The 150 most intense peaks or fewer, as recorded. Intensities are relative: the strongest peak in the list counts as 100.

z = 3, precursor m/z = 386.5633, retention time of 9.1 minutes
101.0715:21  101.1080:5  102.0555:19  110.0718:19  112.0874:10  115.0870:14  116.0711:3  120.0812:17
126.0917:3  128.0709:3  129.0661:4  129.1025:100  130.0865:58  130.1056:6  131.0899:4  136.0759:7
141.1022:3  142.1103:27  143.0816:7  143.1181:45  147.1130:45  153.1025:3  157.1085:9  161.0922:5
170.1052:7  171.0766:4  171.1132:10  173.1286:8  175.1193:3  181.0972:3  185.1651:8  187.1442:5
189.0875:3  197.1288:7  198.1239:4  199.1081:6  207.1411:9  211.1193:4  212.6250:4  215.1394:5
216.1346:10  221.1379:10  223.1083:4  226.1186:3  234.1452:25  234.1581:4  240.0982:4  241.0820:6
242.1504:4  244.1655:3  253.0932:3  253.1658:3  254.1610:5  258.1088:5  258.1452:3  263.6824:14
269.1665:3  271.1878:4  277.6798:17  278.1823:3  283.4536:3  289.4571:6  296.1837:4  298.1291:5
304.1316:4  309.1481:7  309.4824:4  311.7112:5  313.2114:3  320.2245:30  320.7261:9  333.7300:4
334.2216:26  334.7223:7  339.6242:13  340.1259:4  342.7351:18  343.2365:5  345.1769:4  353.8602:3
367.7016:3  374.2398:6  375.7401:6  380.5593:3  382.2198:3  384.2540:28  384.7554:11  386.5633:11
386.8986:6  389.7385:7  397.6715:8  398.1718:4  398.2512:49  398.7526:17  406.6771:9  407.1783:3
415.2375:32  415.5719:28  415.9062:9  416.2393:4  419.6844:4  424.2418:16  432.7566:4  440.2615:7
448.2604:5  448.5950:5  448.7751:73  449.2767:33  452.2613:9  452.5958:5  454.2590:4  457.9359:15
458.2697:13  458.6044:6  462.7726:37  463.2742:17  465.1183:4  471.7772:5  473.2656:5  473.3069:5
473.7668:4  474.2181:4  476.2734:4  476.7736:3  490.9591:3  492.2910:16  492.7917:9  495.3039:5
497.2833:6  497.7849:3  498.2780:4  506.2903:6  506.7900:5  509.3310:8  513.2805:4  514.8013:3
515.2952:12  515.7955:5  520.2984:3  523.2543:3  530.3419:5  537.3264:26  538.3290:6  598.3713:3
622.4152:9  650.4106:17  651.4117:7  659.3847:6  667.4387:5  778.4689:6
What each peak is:
  147.1130 y1
  234.1452 y2
  313.2114 b2
  157.1085 b2²⁺
  221.1379 b3²⁺
  277.6798 b4²⁺
  667.4387 b5
  334.2216 b5²⁺
  398.2512 b6²⁺
  462.7726 b7²⁺
  506.2903 b8²⁺
  129.1025 y1-H2O
  130.0865 y1-NH3
  216.1346 y2-H2O
  345.1769 y3-H2O
  474.2181 y4-NH3
  492.2910 y8-H2O²⁺
  296.1837 b2-NH3
  424.2418 b3-NH3
  212.6250 b3-NH3²⁺
  537.3264 b4-NH3
  269.1665 b4-NH3²⁺
  650.4106 b5-NH3
  778.4689 b6-NH3
  389.7385 b6-NH3²⁺
  454.2590 b7-NH3²⁺
  497.2833 b8-H2O²⁺
  380.5593 parent-H2O³⁺
  386.5633 parent³⁺
  101.0715 Imm-Q
  101.1080 Imm-K
  102.0555 Imm-E
  112.0874 Imm-R-NH3
  130.1056 y1-H2O iso1
  131.0899 y1-NH3 iso1
  278.1823 b4²⁺ iso1
  334.7223 b5²⁺ iso1
  386.8986 parent³⁺ iso1
  398.7526 b6²⁺ iso1
  463.2742 b7²⁺ iso1
  492.7917 y8-H2O²⁺ iso1
  497.7849 b8-H2O²⁺ iso1
  506.7900 b8²⁺ iso1
  538.3290 b4-NH3 iso1
  651.4117 b5-NH3 iso1
Sequence: RRQLIQESK
Confidence in the match: confident, 99%
Other possibilities: none
Modifications: none; Precursor mass error: +0.4 ppm; Share of listed intensity explained: 44%; Bonds covered: 7 of 8; Protein: Protein Red (Ik, Q9Z1M8); Protein positions: 143-151; Order not shown by the fragments: none

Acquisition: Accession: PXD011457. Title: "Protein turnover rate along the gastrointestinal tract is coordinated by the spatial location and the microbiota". The sample analysed here came from Mus musculus. Sample details: fraction: SAX fraction pH 11. Enzyme used for proteolysis: trypsin. Fragmented using HCD.